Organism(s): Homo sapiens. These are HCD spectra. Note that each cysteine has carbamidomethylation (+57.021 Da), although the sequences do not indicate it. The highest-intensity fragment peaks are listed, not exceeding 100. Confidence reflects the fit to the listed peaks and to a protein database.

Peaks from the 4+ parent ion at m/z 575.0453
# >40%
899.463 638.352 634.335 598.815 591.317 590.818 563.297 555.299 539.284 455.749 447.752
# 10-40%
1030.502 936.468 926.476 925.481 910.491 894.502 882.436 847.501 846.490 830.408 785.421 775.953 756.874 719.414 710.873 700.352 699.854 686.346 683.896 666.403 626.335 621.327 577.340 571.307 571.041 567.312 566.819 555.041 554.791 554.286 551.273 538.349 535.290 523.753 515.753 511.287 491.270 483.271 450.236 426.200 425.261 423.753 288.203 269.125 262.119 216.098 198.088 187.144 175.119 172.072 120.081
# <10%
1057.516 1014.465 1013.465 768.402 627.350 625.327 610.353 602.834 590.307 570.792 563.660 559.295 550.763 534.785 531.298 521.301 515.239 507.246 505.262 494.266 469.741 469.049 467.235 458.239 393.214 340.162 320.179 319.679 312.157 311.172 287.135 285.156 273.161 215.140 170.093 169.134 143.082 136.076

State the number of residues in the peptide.
It contains 21 residues.

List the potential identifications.
PVDNIVFNMAAGSAPM[+15.9949]QLHLR
Probability: 0.99

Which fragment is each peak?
[(120.081, "imm F"), (143.082, "int. AA"), (169.134, "a2"), (175.119, "y1"), (198.088, "int. AGS-H2O"), (216.098, "int. AGS"), (262.119, "int. FN"), (287.135, "int. AAGS"), (288.203, "y2"), (312.157, "b3"), (423.753, "y7-CH4SO++"), (425.261, "y3"), (426.200, "b4"), (455.749, "y7++"), (491.270, "y8++"), (511.287, "a5"), (531.298, "y10-CH4SO++"), (534.785, "y9++"), (538.349, "y4"), (539.284, "b5"), (554.286, "y10-H2O++"), (554.791, "y10-H2O++ isotope"), (563.297, "y10++"), (566.819, "y11-CH4SO++"), (570.792, "precursor-NH3++++"), (571.041, "precursor-NH3++++ isotope"), (590.307, "y11-NH3++"), (598.815, "y11++"), (610.353, "a6"), (621.327, "b6-NH3"), (625.327, "y12-H2O++"), (634.335, "y12++"), (638.352, "b6"), (666.403, "y5"), (699.854, "y13++"), (700.352, "y13++ isotope"), (756.874, "y14++"), (768.402, "b7-NH3"), (785.421, "b7"), (830.408, "y15++"), (846.490, "y7-CH4SO"), (882.436, "b8-NH3"), (899.463, "b8"), (910.491, "y7"), (1013.465, "b9-NH3"), (1014.465, "b9-NH3 isotope"), (1030.502, "b9")]

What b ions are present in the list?
b3, b4, b5, b6, b7, b8 and b9.

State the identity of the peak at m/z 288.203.
What appears at m/z 288.203 is y2, namely the last 2 residues (LR), charge 1+.